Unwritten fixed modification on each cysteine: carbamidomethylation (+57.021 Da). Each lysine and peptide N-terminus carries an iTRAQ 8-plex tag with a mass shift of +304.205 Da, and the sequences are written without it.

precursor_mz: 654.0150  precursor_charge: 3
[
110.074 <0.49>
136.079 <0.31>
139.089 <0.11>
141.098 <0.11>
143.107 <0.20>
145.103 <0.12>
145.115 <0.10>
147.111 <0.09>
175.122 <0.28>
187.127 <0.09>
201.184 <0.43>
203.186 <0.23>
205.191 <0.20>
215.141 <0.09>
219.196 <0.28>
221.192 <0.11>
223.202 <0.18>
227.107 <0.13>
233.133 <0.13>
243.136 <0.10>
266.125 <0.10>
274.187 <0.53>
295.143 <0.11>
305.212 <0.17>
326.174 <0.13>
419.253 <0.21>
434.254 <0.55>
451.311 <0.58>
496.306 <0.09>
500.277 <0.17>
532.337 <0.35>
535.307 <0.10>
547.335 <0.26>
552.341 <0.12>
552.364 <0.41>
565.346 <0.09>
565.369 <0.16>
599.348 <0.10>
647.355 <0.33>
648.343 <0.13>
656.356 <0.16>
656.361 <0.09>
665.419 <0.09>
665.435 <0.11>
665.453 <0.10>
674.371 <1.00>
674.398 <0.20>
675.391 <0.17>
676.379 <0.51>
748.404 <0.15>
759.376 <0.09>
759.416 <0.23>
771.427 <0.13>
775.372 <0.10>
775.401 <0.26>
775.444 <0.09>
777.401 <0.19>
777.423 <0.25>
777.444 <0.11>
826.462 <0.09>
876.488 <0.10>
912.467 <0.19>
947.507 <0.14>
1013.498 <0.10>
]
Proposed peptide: ELETVATHQFPEVR
P(correct): 99%
Modifications: only the fixed ones; Molecular formula: C80[13C]7H138N23[15N]O27; Calculated mass: 1959.0368 Da; Mass error: -7.0 ppm; Bond coverage: 12 of 13; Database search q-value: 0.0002; Protein: Nicalin (NCLN, A0ABI8ARF0); Precursor neutral mass: 1959.023 Da
Assigned peaks: y1 175.122, y2 274.187, y4 500.277, y5 647.355, y6 775.401, y7 912.467, y8 1013.498, b1 434.254, b2 547.335, b3 676.379, b4 777.423, b5 876.488, b4-H2O 759.416, parent-NH3³⁺ 648.343, cleaved tag 305.212

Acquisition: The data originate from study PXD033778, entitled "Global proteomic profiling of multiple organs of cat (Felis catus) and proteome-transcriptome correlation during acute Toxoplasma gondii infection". The analysed material came from Felis catus. The sample: time: 7 days post-infection. For digestion, trypsin was used. Measured on TripleTOF 5600.